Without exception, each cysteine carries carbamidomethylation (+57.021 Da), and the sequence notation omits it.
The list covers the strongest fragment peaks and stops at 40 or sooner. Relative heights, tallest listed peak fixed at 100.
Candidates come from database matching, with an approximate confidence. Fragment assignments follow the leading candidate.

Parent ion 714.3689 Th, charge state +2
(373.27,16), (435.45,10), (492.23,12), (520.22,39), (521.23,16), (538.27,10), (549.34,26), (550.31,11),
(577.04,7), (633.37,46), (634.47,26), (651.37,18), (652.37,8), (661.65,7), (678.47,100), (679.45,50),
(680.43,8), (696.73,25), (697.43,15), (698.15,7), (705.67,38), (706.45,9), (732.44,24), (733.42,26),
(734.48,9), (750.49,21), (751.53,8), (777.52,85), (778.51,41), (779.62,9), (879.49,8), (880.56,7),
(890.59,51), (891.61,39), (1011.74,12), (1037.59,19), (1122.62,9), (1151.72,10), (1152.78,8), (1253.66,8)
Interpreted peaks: 435.45 = y3 +FLR | 549.34 = y4 +N | 678.47 = y5 +E | 777.52 = y6 +V | 890.59 = y7 +L | 1037.59 = y8 +F | 1151.72 = y9 +N | 538.27 = b4 | 651.37 = b5 +L | 750.49 = b6 +V | 879.49 = b7 +E | 1253.66 = b10 +NFL | 373.27 = b3-H2O | 520.22 = b4-H2O | 633.37 = b5-H2O | 732.44 = b6-H2O | 733.42 = b6-NH3 | 1122.62 = b9-H2O | 705.67 = prec-H2O 2+ | 550.31 = y4 isotope | 652.37 = b5 isotope | 679.45 = y5 isotope | 734.48 = b6-NH3 isotope | 751.53 = b6 isotope | 778.51 = y6 isotope | 1152.78 = y9 isotope
Potential peptides: {"EFNFLVENFLR": 0.99}
Modified residues: none | Molecular formula: C68H98N16O18 | Monoisotopic mass: 1426.7245 Da | Precursor error: -0.9 ppm | Cleavages seen: 8 of 10 | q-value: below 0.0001 | Source protein: Valacyclovir hydrolase (CGI_10026309, K1PJE1) | Location: 270-280 | Order not fixed by the main ion series: E1-F2, F9-L10

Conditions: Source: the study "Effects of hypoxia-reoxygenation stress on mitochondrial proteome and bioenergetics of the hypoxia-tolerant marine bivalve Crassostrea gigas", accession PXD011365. organism=Magallana gigas. Experimental condition: material: gill mitochondria; extract: phosphoprotein-enriched mitochondrial proteins. The digesting enzyme was trypsin. Expect fragment mass errors of up to 0.5 m/z.